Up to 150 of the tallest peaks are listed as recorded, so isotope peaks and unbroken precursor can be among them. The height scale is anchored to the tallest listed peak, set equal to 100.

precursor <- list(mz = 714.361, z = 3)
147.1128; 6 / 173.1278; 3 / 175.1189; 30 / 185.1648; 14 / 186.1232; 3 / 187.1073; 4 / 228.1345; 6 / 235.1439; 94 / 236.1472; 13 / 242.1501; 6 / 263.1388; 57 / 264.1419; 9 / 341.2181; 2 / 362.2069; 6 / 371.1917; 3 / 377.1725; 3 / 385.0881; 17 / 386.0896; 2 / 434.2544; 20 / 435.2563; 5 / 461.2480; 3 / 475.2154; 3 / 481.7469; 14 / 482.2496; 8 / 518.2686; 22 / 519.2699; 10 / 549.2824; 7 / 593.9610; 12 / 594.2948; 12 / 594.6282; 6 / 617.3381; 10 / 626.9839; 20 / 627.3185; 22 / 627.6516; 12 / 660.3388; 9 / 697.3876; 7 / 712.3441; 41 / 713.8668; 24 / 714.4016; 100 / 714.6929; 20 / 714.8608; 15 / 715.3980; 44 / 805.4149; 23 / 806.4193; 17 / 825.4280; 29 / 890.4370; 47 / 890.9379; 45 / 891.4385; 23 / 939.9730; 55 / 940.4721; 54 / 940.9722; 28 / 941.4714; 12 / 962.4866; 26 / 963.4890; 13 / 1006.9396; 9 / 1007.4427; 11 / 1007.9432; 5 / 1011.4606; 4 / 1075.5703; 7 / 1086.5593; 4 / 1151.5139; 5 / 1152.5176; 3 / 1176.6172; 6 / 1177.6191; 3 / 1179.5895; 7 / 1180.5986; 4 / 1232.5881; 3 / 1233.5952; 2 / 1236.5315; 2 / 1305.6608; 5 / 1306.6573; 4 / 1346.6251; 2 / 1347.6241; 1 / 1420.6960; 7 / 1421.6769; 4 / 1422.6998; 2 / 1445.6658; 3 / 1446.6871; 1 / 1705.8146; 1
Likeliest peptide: YVVSGSKDETIHIYDMKR
Match probability: 99%
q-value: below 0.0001
Protein: p21-activated protein kinase-interacting protein 1 (Pak1ip1, Q9DCE5)
Position in protein: 54-71
Neutral mass: 2140.061 Da
Explained peaks: 175.1189 y(1), 187.1073 internal VS, 235.1439 a(2), 236.1472 a(2) M+1, 263.1388 b(2), 264.1419 b(2) M+1, 362.2069 b(3), 434.2544 y(3), 435.2563 y(3) M+1, 481.7469 y(7)^2, 482.2496 y(7)^2 M+1, 549.2824 y(4), 593.9610 y(15)^3, 594.2948 y(15)^3 M+1, 594.6282 y(15)^3 M+2, 626.9839 y(16)^3, 627.3185 y(16)^3 M+1, 627.6516 y(16)^3 M+2, 712.3441 y(5), 825.4280 y(6), 890.4370 y(15)^2, 890.9379 y(15)^2 M+1, 891.4385 y(15)^2 M+2, 939.9730 y(16)^2, 940.4721 y(16)^2 M+1, 940.9722 y(16)^2 M+2, 941.4714 y(16)^2 M+3, 962.4866 y(7), 963.4890 y(7) M+1, 1075.5703 y(8), 1176.6172 y(9), 1177.6191 y(9) M+1, 1179.5895 b(11), 1180.5986 b(11) M+1, 1305.6608 y(10), 1306.6573 y(10) M+1, 1420.6960 y(11)

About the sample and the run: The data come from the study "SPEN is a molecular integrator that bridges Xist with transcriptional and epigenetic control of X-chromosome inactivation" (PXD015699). Taxonomy: Mus musculus. The enzyme used for digestion was trypsin. MS2 spectra: HCD, acquired on Q Exactive HF-X.